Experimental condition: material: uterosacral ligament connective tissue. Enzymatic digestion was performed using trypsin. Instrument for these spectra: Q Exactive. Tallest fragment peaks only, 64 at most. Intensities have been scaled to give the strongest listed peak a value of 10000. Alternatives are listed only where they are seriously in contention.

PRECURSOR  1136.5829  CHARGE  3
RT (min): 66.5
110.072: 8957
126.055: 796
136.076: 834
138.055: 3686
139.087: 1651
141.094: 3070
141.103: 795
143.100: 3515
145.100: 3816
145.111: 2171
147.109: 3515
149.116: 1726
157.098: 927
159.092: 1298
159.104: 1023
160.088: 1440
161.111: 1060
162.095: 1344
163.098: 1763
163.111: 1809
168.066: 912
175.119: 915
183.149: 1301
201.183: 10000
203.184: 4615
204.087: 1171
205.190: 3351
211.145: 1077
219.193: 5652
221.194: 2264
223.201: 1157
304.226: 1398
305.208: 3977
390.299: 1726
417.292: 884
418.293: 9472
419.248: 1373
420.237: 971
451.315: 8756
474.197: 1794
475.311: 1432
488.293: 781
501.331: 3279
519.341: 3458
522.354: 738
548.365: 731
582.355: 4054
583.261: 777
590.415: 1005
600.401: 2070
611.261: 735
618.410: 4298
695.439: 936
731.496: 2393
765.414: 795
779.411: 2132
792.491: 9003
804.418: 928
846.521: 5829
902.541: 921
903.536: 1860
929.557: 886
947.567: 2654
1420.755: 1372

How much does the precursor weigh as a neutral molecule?
The expression (m/z − 1.00728) × 3 evaluates to 3406.727 Da.

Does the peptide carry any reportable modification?
Yes; an iTRAQ 8-plex tag on the N-terminus, carbamidomethylation on C18 and an iTRAQ 8-plex tag on K24.

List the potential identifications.
[iTRAQ8plex]-LTVIDTPGFGDHINNENC[Carbamidomethyl]WQPIMK[iTRAQ8plex] [very strong, 99%]

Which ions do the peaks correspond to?
451.315: y1; 582.355: y2; 695.439: y3; 792.491: y4; 418.293: b1; 519.341: b2; 618.410: b3; 731.496: b4; 846.521: b5; 947.567: b6; 1420.755: b11; 779.411: b12²⁺; 501.331: b2-H2O; 600.401: b3-H2O; 929.557: b6-H2O; 390.299: a1; 590.415: a3; 183.149: internal PI-CO; 211.145: internal PI; 474.197: internal PGFGD; 110.072: Imm-H; 159.092: Imm-W

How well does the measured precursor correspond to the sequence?
Using the theoretical m/z of 1136.5827, one obtains an error of +0.2 ppm.

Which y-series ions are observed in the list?
y1, y2, y3 and y4.

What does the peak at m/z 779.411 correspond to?
You are looking at b12²⁺ at m/z 779.411, which corresponds to the first 12 residues (LTVIDTPGFGDH), charge 2+.